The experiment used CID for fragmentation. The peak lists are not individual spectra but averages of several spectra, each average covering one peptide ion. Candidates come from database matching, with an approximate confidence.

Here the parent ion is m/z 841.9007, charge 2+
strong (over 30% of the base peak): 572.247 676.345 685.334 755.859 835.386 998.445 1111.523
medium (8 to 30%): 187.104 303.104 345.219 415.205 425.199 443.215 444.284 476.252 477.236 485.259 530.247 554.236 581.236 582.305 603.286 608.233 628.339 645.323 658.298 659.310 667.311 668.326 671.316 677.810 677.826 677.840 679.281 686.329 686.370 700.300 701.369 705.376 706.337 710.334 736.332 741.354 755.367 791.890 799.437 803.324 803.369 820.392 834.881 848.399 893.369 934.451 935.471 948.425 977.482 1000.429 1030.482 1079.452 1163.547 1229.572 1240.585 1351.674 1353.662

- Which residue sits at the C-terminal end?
  Arginine, i.e. R.

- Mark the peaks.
  345.219 y3 | 425.199 b4-H2O | 443.215 b4 | 444.284 y4 | 554.236 b5-H2O | 572.247 b5 | 667.311 b6-H2O | 668.326 y11-H2O++ | 685.334 b6 | 686.329 b6 iso1 | 706.337 y6 | 820.392 a7 | 835.386 y7 | 848.399 b7 | 934.451 y8-CH4SO | 998.445 y8 | 1111.523 y9 | 1240.585 y10 | 1353.662 y11

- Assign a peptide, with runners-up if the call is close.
  EEALELYEDM[+15.9949]VLGR
Confidence: 99%

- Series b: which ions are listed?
  b4, b5, b6 and b7.

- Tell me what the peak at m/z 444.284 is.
  mz=444.284; ion=y4; description=the last 4 residues (VLGR), charge 1+

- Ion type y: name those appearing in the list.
  y3, y4, y6, y7, y8, y9, y10 and y11.